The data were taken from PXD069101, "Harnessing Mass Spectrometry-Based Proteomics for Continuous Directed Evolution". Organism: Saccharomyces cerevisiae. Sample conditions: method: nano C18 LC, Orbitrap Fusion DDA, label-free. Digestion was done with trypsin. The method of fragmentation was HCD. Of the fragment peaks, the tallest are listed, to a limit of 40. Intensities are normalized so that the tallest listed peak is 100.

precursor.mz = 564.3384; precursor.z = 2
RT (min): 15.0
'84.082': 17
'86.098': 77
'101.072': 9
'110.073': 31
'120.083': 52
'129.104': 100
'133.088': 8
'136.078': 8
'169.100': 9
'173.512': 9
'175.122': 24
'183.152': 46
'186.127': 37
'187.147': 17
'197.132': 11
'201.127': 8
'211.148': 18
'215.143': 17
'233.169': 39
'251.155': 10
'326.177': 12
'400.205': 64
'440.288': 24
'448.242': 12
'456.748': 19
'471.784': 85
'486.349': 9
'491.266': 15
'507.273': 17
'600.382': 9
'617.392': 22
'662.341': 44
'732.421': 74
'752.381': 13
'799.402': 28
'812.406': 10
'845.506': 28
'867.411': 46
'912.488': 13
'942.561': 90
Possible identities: {"GKPIDMVIVR": 0.99}
PTMs: none; Error: +8.0 ppm; Protein: Homoisocitrate dehydrogenase, mitochondrial (LYS12, P40495); Neutral mass: 1126.662 Da; Stretches of unproven order: G1-K2, V7-V9
What each peak is:
| m/z | ion |
|---|---|
| 942.561 | y8 |
| 471.784 | y8²⁺ |
| 86.098 | Imm-L/I |
| 732.421 | y6 |
| 186.127 | b2 |
| 845.506 | y7 |
| 175.122 | y1 |
| 617.392 | y5 |
| 84.082 | Imm-K-NH3 |
| 326.177 | int PID |
| 169.100 | b2-NH3 |
| 486.349 | y4 |